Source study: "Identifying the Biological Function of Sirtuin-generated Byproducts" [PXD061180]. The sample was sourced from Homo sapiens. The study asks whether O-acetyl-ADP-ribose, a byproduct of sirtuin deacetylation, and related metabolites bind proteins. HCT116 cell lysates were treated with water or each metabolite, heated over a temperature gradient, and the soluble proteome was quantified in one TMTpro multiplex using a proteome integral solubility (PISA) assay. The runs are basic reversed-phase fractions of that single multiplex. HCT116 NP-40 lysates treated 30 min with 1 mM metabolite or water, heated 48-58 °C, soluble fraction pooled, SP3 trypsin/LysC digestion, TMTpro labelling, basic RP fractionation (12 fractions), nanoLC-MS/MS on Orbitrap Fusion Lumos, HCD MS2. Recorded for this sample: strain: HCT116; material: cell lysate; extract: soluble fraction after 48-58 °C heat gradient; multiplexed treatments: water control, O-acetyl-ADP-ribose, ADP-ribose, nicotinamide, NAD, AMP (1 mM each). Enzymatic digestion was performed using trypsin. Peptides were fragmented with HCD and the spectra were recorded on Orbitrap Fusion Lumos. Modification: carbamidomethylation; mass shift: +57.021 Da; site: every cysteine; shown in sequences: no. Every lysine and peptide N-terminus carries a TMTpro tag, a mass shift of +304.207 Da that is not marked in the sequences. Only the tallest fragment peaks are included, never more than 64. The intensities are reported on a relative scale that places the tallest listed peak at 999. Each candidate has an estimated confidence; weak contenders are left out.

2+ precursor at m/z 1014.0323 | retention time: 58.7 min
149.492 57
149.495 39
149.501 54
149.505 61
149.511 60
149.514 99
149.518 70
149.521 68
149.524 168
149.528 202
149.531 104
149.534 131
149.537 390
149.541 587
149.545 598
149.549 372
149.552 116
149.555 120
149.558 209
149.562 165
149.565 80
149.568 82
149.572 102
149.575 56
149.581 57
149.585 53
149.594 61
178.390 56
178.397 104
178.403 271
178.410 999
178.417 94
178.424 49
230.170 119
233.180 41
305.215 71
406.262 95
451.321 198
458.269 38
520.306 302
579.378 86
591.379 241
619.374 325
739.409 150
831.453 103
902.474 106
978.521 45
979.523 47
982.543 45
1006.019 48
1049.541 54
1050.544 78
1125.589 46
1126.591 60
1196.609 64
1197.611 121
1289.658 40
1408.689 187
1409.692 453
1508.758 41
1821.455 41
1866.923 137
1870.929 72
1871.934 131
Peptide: TNVPDFFYCQK (99%)
Monoisotopic mass: 2026.0479 Da; Precursor mass error: +1.0 ppm; Cleavages seen: 9 of 10; Source protein: PHD finger protein 23 (PHF23, Q9BUL5); Organism: Homo sapiens; Order taken from the database: P4-D5
Marked peaks: intact tag = 305.215, b1 = 406.262, y1 = 451.321, b2 = 520.306, y2 = 579.378, a3 = 591.379, b3 = 619.374, y3 = 739.409, b5 = 831.453, y4 = 902.474, b6 = 978.521, b6 iso1 = 979.523, y5 = 1049.541, b7 = 1125.589, b7 iso1 = 1126.591, y6 = 1196.609, y8 = 1408.689